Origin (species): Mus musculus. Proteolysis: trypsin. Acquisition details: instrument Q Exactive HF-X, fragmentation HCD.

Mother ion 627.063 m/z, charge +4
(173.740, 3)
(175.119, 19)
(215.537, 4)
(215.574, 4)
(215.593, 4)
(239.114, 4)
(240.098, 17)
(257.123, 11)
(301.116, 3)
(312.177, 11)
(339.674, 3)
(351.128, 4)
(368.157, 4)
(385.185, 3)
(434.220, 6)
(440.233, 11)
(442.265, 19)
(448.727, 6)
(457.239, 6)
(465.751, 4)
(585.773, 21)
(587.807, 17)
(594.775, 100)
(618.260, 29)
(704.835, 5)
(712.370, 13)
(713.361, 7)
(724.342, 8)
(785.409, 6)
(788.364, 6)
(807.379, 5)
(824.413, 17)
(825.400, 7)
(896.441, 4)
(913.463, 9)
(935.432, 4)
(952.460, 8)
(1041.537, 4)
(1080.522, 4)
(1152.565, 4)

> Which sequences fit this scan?
KLREEEQQQQQQQQQQQHR
Assignment confidence: confident

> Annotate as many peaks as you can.
175.119 -> y1 | 312.177 -> y2 | 440.233 -> y3 | 448.727 -> b7-NH3++ | 457.239 -> b7++ | 704.835 -> b11-NH3++ | 713.361 -> b11++ | 724.342 -> y11-NH3++ | 785.409 -> b6 | 788.364 -> y12-NH3++ | 807.379 -> y6-NH3 | 824.413 -> y6 | 896.441 -> b7-NH3 | 913.463 -> b7 | 935.432 -> y7-NH3 | 952.460 -> y7 | 1041.537 -> b8 | 1080.522 -> y8 | 1152.565 -> b9-NH3

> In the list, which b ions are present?
b6, b7, b8 and b11.

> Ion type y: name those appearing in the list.
y1, y2, y3, y6, y7 and y8.

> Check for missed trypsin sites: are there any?
Missed cleavages: 2; C-terminal to K1 and R3.

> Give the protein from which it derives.
Inner nuclear membrane protein Man1 (Lemd3, Q9WU40), residues 46 to 64.